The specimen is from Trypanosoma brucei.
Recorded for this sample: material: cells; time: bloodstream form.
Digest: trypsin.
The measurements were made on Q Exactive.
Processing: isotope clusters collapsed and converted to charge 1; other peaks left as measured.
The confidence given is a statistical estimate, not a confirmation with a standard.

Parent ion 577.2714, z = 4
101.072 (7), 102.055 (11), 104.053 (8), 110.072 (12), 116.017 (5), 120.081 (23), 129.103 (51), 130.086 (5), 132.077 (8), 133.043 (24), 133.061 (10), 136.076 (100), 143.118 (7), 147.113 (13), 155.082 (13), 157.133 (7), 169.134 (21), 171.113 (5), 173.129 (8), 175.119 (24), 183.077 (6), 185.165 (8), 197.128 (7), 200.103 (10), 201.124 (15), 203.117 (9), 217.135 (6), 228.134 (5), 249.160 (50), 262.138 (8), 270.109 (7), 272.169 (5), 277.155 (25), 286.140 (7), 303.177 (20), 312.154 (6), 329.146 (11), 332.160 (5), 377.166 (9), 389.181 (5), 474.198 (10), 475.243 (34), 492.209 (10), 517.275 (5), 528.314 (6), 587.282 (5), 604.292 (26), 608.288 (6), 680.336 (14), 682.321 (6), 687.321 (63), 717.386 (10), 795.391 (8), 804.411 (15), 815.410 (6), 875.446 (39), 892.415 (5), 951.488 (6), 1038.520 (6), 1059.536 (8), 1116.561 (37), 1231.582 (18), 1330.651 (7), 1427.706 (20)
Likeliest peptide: QAEYINC(+57.02)PVDGPFKPDHYR (confidence 99%)
Mods: carbamidomethylation on C7
Formula: C103H148N28O31S
Calculated mass: 2305.0586 Da
Mass error: -0.9 ppm
Matched intensity: 61%
Cleavages seen: 12 of 18
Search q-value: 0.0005
From protein: Adenosylhomocysteinase (Tb11.01.1350, Q383X0)
Location: 418-436
Organism: Trypanosoma brucei
Measured neutral mass: 2305.056 Da
Annotated peaks: 101.072: a1; 102.055: imm E; 110.072: imm H; 120.081: imm F; 133.043: imm C(cam); 136.076: imm Y; 155.082: internal GP; 169.134: internal PV-CO; 175.119: y1; 183.077: b2-NH3; 197.128: internal PV; 200.103: b2; 228.134: internal IN; 249.160: internal YI-CO; 270.109: internal DGP; 277.155: internal YI; 312.154: internal PVD; 329.146: b3; 474.198: b4-H2O; 475.243: y3; 492.209: b4; 587.282: b5-H2O; 687.321: y5; 815.410: y6; 1059.536: y8; 1116.561: y9; 1231.582: y10; 1330.651: y11; 1427.706: y12